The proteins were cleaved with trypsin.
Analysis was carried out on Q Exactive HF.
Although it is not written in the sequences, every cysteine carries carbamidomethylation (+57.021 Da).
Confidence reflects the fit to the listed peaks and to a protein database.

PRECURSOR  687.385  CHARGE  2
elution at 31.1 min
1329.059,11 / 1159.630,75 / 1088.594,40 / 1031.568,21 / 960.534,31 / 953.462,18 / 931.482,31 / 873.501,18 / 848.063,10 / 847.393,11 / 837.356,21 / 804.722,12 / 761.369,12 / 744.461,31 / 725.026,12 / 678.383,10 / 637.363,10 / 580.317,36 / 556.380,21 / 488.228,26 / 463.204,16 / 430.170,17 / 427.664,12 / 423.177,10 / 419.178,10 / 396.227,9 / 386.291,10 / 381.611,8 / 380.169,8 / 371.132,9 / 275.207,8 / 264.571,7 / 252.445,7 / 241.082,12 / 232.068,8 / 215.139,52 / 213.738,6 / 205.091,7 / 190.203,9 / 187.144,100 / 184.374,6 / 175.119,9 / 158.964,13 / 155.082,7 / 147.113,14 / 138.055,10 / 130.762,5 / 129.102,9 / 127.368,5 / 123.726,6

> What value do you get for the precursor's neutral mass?
1372.755 Da, the result of (m/z minus 1.00728) times 2.

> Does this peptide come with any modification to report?
No, none.

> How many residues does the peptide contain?
The peptide is 14 residues long.

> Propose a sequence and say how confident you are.
TLAGASESTPAIKK 99%

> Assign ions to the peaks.
y1	147.113
y2	275.207
y5	556.380
y7	744.461
y8	873.501
y9	960.534
y10	1031.568
y11	1088.594
y12	1159.630
y12^2	580.317
b2	215.139
y1-H2O	129.102
b5-H2O	396.227
a2	187.144
precursor-H2O^2	678.383

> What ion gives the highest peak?
Assignment for m/z 187.144: a2, i.e. the first 2 residues (TL), charge 1+, minus CO.